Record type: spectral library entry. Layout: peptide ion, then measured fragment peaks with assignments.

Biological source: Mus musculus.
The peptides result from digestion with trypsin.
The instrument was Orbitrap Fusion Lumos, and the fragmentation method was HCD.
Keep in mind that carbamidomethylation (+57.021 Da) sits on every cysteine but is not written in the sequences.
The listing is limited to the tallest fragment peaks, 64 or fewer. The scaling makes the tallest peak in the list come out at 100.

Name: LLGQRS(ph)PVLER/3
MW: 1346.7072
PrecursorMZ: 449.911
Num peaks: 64
120.081 3
129.102 4
158.092 3 y1-NH3
169.134 2
175.119 27 y1
175.136 2
185.165 2
186.087 3 int(GQ)
187.144 5
199.181 62 a2
226.119 2
227.176 13 b2
243.134 2 int(LE)
287.136 3 y2-NH3
304.162 7 y2
342.188 5 int(GQR)
395.704 2
400.222 3 y3-NH3
411.211 15
412.209 2
417.246 20 y3
419.749 2 y7-H3PO4^2
468.738 2 y7^2
473.285 2
483.778 2 y8-H3PO4^2
494.769 6
497.774 6
503.283 4
503.777 9
509.187 7 int(GQRS(ph))
512.289 100 y9-H3PO4^2
516.311 3 y4
521.293 55
521.385 2
524.290 6
526.289 7
543.759 4
552.273 4 y9-H2O^2
560.316 10
561.277 54 y9^2
568.830 50 y10-H3PO4^2
577.835 26
607.335 3
608.813 2 y10-H2O^2
613.366 33 y5
617.818 20 y10^2
637.374 2 b6-H3PO4
673.398 18
677.308 3
682.388 8 y6-H3PO4
685.426 3
700.398 3
705.306 2
720.414 3
738.435 2
786.476 5
790.382 2
818.387 2
821.461 4
849.456 6
867.465 5
947.438 2
962.543 3
980.550 2
Reliability: confident, 99%

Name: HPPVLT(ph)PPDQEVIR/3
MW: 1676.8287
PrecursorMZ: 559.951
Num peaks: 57
141.102 4
147.112 6
153.465 3
169.097 5
169.133 24 int(PV-CO)
175.118 25 y1
181.097 12
181.905 4
185.128 5
188.206 5
197.129 18 int(PV)
215.139 11
219.517 4
235.119 13 b2
243.135 6
258.144 8
264.132 5
278.800 4
280.184 16
294.183 8 int(PPV)
300.187 10
310.214 6 int(PVL)
339.709 12
348.714 91
362.710 5 b7-H3PO4^2
387.273 7 y3
407.269 7 int(PPVL)
428.732 10 y7^2
431.182 5
431.243 24 b4
443.262 11
468.257 5 y8-H2O^2
468.749 9 b9-H3PO4^2
470.263 5 int(QEVI)
477.259 42 y8^2
490.303 19
496.255 7
516.318 14 y4
518.785 10 y9-H3PO4^2
527.292 14 p-H3PO4^3
527.625 15 p-H3PO4^3 isotope
544.325 13 b5
609.350 13
627.359 31 b6-H3PO4
644.375 27 y5
713.394 6
721.906 26 y13-H3PO4^2
722.408 37 y13-H3PO4^2 isotope
759.403 28 y6
760.418 7
799.428 9
808.411 6
856.453 100 y7
858.472 9
953.514 10 y8
1036.537 9 y9-H3PO4
1103.605 6
Reliability: confident, 99%

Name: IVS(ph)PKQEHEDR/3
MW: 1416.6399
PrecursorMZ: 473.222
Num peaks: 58
123.724 5
127.087 6
128.856 5
129.093 8
129.102 92
130.086 15
136.556 5
139.086 7
147.112 15
167.081 17
171.114 7
175.119 41 y1
178.232 9
183.810 6
185.164 39 a2
195.112 7
201.122 7
213.161 8 b2
226.155 9 int(PK)
240.135 11
244.166 13
278.626 9 y4^2
290.147 24 y2
295.177 19
304.164 10
306.661 7
323.172 11
339.205 9
343.208 10
358.105 7
364.169 9
369.844 44
379.178 15
393.566 8
402.867 30
403.738 8
419.189 27 y3
424.258 20
440.564 93 p-H3PO4^3
519.753 24 y8^2
522.774 8
545.746 10
546.257 12
554.264 45 y9-H3PO4^2
556.246 21 y4
559.271 12
560.269 13
568.262 100
603.798 79 y10-H3PO4^2
608.790 16
612.319 8
660.321 10
685.290 18 y5
704.322 17
796.323 13 y6-NH3
813.351 54 y6
817.390 10
941.445 10 y7
Reliability: confident, 99%

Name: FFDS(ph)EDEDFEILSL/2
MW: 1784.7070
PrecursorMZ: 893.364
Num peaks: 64
173.128 72
175.119 13
185.129 10
199.180 16 int(IL-CO)
201.123 60 y2-H2O
219.134 100 y2
227.176 13 int(IL)
229.119 11
235.107 8 int(FD-CO)
244.093 24
263.103 10 int(FD)
267.149 21 a2
277.119 23 int(FE)
295.146 10 b2
314.100 9
314.208 18 y3-H2O
329.183 8
332.219 11 y3
342.203 9
357.178 12
392.146 13 int(EDF)
410.170 11 b3
429.125 16
444.210 17
461.164 9
462.268 11
558.172 20
576.192 12
608.236 16 b5-H3PO4
655.186 11
673.195 18
687.233 9
703.445 13
705.242 28
723.264 17 b6-H3PO4
761.375 8
802.249 10
820.265 24
821.248 24 b6
834.290 15
852.307 26 b7-H3PO4
855.412 12
911.953 10
931.306 9
949.318 45
950.300 24
967.333 48 b8-H3PO4
1047.306 9 b8-H2O
1065.309 67 b8
1076.550 10
1078.368 11
1096.380 25
1114.402 41 b9-H3PO4
1163.591 17
1164.596 23
1212.380 16 b9
1225.432 20
1243.442 57 b10-H3PO4
1276.684 12
1341.421 33 b10
1356.535 12 b11-H3PO4
1405.714 7
1521.746 11
1709.808 11
Reliability: confident, 99%